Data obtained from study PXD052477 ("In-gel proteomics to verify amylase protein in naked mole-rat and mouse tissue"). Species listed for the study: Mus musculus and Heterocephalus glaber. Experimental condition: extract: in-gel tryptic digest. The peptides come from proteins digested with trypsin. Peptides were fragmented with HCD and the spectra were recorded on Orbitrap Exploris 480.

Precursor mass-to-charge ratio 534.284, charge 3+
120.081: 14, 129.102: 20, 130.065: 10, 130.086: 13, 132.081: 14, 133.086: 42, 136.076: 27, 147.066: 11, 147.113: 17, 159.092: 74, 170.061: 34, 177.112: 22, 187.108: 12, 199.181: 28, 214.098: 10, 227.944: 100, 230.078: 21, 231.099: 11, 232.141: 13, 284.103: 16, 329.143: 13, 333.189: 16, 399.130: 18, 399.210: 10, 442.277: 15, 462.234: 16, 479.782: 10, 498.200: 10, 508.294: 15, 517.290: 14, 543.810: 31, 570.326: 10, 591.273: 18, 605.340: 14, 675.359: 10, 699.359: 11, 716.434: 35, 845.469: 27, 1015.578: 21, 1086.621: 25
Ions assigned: y1-H2O 129.102, y1-NH3 130.086, y1 147.113, immonium W 159.092, b2-NH3 284.103, int NDV 329.143, b3-NH3 399.130, y9 2+ 479.782, b4-NH3 498.200, y10 2+ 508.294, y11 2+ 543.810, y14-NH3 2+ 699.359, y7 716.434, y8 845.469, y10 1015.578, y11 1086.621
Putative IDs:
1. WNDVAGLEGAKEALK: 0.90
Mods: none
Chemical formula: C71H113N19O23
Theoretical neutral mass: 1599.8257 Da
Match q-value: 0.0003
Order not fixed by the main ion series: W1-V4, G9-L14